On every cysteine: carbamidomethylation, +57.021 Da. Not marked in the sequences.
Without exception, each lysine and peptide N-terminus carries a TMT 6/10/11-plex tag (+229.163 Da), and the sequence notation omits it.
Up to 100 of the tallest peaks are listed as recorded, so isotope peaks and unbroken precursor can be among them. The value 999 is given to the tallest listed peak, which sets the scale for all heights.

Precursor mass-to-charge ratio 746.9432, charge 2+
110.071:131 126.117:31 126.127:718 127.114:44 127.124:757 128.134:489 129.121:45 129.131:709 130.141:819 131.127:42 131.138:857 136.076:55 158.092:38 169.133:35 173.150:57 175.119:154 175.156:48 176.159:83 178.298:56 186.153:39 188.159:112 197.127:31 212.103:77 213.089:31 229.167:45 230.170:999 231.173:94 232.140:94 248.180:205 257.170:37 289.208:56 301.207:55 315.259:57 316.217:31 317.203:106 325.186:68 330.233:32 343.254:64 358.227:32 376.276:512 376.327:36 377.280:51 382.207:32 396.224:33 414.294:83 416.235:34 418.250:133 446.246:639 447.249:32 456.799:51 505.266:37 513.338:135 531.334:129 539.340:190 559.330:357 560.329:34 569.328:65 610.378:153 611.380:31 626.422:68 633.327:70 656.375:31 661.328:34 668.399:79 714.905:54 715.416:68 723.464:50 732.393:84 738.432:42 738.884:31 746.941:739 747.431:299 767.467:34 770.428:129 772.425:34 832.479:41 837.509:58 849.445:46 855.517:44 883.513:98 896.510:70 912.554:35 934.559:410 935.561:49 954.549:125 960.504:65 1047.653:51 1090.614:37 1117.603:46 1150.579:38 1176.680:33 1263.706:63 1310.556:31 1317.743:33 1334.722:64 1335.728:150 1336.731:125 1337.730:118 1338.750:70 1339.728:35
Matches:
#1 SELPNLAYK: 0.99
Formula: C63[13C]8H115N13[15N]2O19
Theoretical neutral mass: 1491.8703 Da
Error: +1.1 ppm
Cleavages seen: 8 of 8
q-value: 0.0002
Source protein: Palmitoyl-protein thioesterase ABHD10, mitochondrial (Abhd10, Q6PE15)
Species: Mus musculus
Neutral mass: 1491.872 Da
Order taken from the database: none
Fragment annotation: tag reporter (126.117); tag reporter (126.127); tag reporter (127.124); tag reporter (128.134); tag reporter (129.131); tag reporter (130.141); tag reporter (131.138); immonium Y (136.076); internal PN (212.103); intact tag (230.170); intact tag iso1 (231.173); a1 (289.208); b1 (317.203); internal LPN (325.186); y1 (376.276); y1 iso1 (377.280); internal PNLA (396.224); a2 (418.250); b2 (446.246); b2 iso1 (447.249); a3 (531.334); y2 (539.340); b3 (559.330); b3 iso1 (560.329); y3 (610.378); y3 iso1 (611.380); b4 (656.375); y4 (723.464); precursor-17^2 (738.432); precursor^2 (746.941); b5 (770.428); y5 (837.509); a6 (855.517); b6 (883.513); y6 (934.559); y6 iso1 (935.561); b7 (954.549); y7 (1047.653); b8 (1117.603); y8 (1176.680)

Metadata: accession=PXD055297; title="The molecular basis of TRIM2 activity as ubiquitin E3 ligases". Species in the dataset: Homo sapiens and Mus musculus. Conditions of this sample: method: TMT isobaric labelling, high pH reversed-phase fractionation, nanoLC-MS/MS DDA; fraction: fraction 3. Digestion was done with trypsin. Spectra were acquired by HCD fragmentation.